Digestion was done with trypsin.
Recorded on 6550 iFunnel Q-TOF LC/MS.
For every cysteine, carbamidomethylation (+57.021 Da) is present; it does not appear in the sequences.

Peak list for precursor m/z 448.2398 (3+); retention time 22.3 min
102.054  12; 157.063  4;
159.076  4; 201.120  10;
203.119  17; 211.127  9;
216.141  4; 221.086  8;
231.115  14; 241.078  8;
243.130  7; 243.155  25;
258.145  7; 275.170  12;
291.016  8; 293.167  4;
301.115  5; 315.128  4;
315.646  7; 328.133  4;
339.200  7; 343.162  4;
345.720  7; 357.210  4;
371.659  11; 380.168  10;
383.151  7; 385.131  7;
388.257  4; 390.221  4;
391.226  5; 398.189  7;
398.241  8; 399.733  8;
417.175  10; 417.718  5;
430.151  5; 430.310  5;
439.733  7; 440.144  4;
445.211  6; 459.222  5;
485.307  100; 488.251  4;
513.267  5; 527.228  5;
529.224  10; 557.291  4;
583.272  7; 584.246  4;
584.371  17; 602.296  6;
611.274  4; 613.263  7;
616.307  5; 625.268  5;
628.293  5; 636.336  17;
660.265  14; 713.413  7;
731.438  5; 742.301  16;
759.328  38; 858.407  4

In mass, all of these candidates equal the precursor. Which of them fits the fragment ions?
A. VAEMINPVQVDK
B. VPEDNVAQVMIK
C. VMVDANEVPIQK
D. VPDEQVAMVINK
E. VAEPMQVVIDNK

Option C: VMVDANEVPIQK.

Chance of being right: 99%
Fragment matches: 275.170 -> y2 | 388.257 -> y3 | 485.307 -> y4 | 243.155 -> y4^2+ | 584.371 -> y5 | 713.413 -> y6 | 357.210 -> y6^2+ | 231.115 -> b2 | 445.211 -> b4 | 759.328 -> b7 | 858.407 -> b8 | 258.145 -> y2-NH3 | 613.263 -> b6-NH3 | 742.301 -> b7-NH3 | 203.119 -> a2 | 301.115 -> internal DAN | 315.128 -> internal ANE | 339.200 -> internal PIQ | 343.162 -> internal NEV | 417.175 -> internal MVDA | 102.054 -> E immonium